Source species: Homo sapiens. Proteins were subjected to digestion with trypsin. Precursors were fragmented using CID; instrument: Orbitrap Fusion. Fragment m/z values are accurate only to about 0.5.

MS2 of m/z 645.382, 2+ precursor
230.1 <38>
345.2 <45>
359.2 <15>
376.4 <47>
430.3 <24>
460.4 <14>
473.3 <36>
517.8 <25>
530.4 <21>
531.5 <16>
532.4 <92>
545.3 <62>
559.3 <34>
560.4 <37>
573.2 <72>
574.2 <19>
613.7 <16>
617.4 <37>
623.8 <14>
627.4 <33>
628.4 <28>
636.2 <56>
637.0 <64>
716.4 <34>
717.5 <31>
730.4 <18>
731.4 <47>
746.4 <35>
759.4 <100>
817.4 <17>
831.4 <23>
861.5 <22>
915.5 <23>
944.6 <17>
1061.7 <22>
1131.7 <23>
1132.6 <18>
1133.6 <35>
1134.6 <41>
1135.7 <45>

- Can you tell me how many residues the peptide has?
  Residue count: 7.

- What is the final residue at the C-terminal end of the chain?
  Lysine [K].

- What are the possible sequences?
  [+229.1629]-DQTRSPK[+229.1629] - near certain

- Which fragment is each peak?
  345.2 b1
359.2 y1-NH3 or y4++
376.4 y1
473.3 y2 or b2
560.4 y3
636.2 prec-H2O++
716.4 y4
730.4 b4
817.4 b5 or y5

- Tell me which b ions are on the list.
  b1 and b4.